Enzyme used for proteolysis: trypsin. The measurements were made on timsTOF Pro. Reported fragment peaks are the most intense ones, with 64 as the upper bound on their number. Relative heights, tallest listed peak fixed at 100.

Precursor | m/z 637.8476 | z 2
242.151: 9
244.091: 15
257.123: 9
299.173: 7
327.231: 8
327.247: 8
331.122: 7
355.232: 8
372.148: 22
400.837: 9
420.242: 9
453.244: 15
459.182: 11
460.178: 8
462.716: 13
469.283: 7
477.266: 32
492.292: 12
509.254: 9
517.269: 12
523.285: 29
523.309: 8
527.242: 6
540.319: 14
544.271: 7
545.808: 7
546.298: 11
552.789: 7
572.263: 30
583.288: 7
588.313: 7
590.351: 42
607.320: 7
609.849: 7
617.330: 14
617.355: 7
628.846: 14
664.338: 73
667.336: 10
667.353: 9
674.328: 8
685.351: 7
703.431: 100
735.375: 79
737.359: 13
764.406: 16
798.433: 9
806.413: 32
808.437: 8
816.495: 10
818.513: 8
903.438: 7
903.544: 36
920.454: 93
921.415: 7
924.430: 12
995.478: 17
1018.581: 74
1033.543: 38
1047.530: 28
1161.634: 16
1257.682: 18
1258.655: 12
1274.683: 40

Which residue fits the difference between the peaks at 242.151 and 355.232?
The two peaks differ by 113.081; this matches leucine or isoleucine (L/I), residue mass 113.084.

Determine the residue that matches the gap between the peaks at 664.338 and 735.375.
Here the gap is 71.037, a match for alanine (A) with its residue mass of 71.037.

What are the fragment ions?
492.292 (y_4), 607.320 (y_5), 664.338 (y_6), 735.375 (y_7), 806.413 (y_8), 920.454 (y_9), 1033.543 (y_10), 517.269 (y_10²⁺), 552.789 (y_11²⁺), 588.313 (y_12²⁺), 242.151 (b_3), 355.232 (b_4), 469.283 (b_5), 540.319 (b_6), 903.438 (y_9-NH3), 544.271 (y_11-NH3²⁺), 523.285 (b_6-NH3), 628.846 (precursor-H2O²⁺), 1274.683 (precursor), 244.091 (int(AGD)), 257.123 (int(NAA)), 299.173 (int(ALN))

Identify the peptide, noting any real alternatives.
VAALNAAGDFVAR (99%)

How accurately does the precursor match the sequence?
The error is +2.2 ppm relative to the theoretical m/z of 637.8462.

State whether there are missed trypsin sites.
No missed cleavages.